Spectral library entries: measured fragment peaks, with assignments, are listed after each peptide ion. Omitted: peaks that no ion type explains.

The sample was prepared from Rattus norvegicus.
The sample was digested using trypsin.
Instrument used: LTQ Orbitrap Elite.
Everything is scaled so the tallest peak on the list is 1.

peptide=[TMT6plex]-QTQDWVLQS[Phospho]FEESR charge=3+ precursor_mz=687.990
101.07[0.09] immonium Q
102.06[0.05] immonium E
112.09[0.03] immonium R-NH3
120.08[0.13] immonium F
158.09[0.05] y1-NH3
159.09[0.69] immonium W
175.12[0.12] y1
230.17[0.23] tag ion
242.15[0.04] int. LQ
244.09[0.02] int. QD
244.14[0.04] y2-H2O
245.13[0.04] y2-NH3
259.09[0.02] int. EE
262.15[0.16] y2
274.12[0.04] int. DW-CO
302.11[0.03] int. DW
358.23[0.12] b1
391.19[0.11] y3
441.27[0.02] b2-H2O
459.28[0.10] b2
502.23[0.03] y4-H2O
520.24[0.11] y4
587.34[0.12] b3
667.31[0.10] y5
685.34[0.03] b4-NH3
702.36[1.00] b4
736.33[0.24] y6-H3PO4
834.30[0.05] y6
860.45[0.12] a5
864.39[0.27] y7-H3PO4
888.44[0.37] b5
977.47[0.37] y8-H3PO4
987.51[0.18] b6
1076.54[0.07] y9-H3PO4
1100.59[0.03] b7
Assignment confidence: very strong

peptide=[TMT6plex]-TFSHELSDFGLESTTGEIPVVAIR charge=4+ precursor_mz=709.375
102.05[0.15] immonium E
110.07[0.07] immonium H
120.08[0.06] immonium F
143.12[0.03] int. GL-CO
159.08[0.06] int. TG
169.13[0.14] int. PV-CO
171.11[0.03] int. GL
175.12[0.13] y1
187.07[0.05] int. GE
197.13[0.14] int. PV
199.07[0.03] int. ES-H2O
215.14[0.02] int. EL-CO
217.08[0.02] int. ES
230.17[0.03] tag ion
243.13[0.03] int. EL
271.18[0.04] y2-NH3
288.12[0.08] int. TGE
288.20[0.02] y2
296.20[0.09] int. PVV
300.15[0.02] int. GLE
320.12[0.02] int. DFG
327.72[0.13] y6^2
342.21[0.02] y3-NH3
342.69[0.02] b4-H2O^2
351.69[0.12] b4^2
359.24[0.05] y3
367.23[0.10] int. PVVA
407.16[0.02] int. SDFG
416.21[0.31] b5^2
441.28[0.02] y4-NH3
458.31[0.15] y4
472.75[0.15] b6^2
478.29[0.03] b2
480.32[0.02] int. PVVAI
507.26[0.05] b7-H2O^2
516.27[0.09] b7^2
557.38[0.09] y5
564.78[0.08] b8-H2O^2
565.32[0.10] b3
573.78[0.46] b8^2
637.40[0.04] y6-NH3
647.32[0.11] b9^2
654.43[1.00] y6
666.82[0.09] b10-H2O^2
674.38[0.02] a4
675.83[0.73] b10^2
702.38[0.09] b4
732.37[0.13] b11^2
767.51[0.11] y7
787.88[0.02] b12-H2O^2
796.89[0.14] b12^2
831.42[0.14] b5
840.41[0.04] b13^2
896.55[0.08] y8
944.50[0.07] b6
953.58[0.19] y9
1031.52[0.02] b7
1054.62[0.09] y10
1146.56[0.07] b8
1155.66[0.02] y11
1242.69[0.02] y12
1293.63[0.02] b9
1350.65[0.04] b10
1463.73[0.02] b11
Assignment confidence: very strong